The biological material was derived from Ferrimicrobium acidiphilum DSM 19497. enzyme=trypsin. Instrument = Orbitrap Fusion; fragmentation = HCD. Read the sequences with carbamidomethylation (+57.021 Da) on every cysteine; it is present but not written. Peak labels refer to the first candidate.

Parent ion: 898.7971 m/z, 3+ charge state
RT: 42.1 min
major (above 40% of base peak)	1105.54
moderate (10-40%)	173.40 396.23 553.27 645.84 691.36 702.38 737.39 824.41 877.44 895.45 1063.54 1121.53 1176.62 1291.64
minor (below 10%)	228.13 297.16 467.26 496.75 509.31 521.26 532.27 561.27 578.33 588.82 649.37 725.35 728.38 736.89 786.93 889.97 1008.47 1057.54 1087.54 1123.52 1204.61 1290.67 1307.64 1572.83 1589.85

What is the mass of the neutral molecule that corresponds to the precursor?
The neutral mass is 2693.369 Da, from (m/z − 1.00728) × 3.

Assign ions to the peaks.
521.26 y5 | 691.36 y7 +GL | 877.44 y8 +W | 1105.54 y10 +PM | 553.27 y10++ | 1204.61 y11 +V | 1291.64 y12 +S | 725.35 b7 | 824.41 b8 +V | 895.45 b9 +A | 496.75 b10++ +P | 1063.54 b11 +A | 532.27 b11++ | 1176.62 b12 +L | 588.82 b12++ | 1290.67 b13 +N | 645.84 b13++ | 702.38 b14++ +L | 1589.85 b16 +SV | 736.89 b15-H2O++ | 1572.83 b16-NH3 | 228.13 int. LN | 396.23 int. PALN | 509.31 int. PALNL | 737.39 b15-H2O++ isotope

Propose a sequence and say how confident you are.
1. NGIAHTMVAPALNLSVPMWGLSGTEK | almost certain